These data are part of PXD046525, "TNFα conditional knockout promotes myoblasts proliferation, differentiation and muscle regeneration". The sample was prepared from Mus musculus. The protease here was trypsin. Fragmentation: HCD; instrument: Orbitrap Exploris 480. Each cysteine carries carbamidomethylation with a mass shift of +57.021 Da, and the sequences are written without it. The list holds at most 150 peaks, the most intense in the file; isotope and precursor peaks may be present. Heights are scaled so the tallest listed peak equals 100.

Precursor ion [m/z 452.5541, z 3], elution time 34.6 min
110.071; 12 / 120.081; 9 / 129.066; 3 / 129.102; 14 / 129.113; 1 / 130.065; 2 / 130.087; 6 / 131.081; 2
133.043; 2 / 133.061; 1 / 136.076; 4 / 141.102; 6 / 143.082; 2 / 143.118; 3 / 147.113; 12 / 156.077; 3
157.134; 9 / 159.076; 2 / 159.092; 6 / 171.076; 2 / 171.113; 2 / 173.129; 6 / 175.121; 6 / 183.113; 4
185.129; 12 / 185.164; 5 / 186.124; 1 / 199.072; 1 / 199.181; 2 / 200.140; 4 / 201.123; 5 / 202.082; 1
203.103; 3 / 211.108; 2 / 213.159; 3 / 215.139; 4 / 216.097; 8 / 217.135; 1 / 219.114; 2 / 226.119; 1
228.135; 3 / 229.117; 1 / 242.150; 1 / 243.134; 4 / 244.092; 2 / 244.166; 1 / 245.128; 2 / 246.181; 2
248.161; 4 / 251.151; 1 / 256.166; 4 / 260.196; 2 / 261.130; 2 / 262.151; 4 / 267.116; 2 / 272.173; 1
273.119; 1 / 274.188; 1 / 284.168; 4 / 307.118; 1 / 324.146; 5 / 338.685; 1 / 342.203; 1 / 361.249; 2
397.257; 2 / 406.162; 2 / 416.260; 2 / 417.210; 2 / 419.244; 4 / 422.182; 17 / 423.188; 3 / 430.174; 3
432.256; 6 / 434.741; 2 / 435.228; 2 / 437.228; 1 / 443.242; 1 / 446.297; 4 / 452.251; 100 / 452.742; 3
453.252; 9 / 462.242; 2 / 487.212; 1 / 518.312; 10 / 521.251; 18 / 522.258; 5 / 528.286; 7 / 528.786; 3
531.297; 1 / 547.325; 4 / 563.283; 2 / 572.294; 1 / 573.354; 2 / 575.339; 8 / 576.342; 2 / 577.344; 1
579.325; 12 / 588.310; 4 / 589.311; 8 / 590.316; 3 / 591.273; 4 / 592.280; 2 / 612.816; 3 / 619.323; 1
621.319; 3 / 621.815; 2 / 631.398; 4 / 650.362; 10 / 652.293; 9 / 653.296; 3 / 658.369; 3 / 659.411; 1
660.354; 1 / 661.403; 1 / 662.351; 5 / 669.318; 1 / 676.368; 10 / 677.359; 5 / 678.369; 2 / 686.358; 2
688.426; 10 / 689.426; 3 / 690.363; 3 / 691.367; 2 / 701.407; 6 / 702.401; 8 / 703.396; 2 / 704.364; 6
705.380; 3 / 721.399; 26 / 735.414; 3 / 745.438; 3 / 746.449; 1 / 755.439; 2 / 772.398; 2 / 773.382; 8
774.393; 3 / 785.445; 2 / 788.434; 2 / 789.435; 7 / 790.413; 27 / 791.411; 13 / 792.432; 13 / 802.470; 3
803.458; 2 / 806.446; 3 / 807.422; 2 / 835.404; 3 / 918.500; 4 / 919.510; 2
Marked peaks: imm(F) 120.081, imm(R) 129.113, imm(C(cam)) 133.043, y1 175.121, b2 186.124, y2-NH3 245.128, y4^2 261.130, y2 262.151, y3 422.182, y3 13C 423.188, y4 521.251, y4 13C 522.258, a5 563.283, b5 591.273, b5 13C 592.280, y5 652.293, y5 13C 653.296, a6 676.368, b6-H2O 686.358, b6 704.364, b7 835.404
ID: GKFEELMVCSR 0.99
Formula: C57H94N16O18S2; Matched intensity: 15%; Protein: Huntingtin-interacting protein 1 (Hip1, Q8VD75); Organism: Mus musculus
Probably co-isolated: LAAAFAVSR (2+), giving b2 185.129, b3 256.166, y4 432.256, y5 579.325, y6 650.362, y7 721.399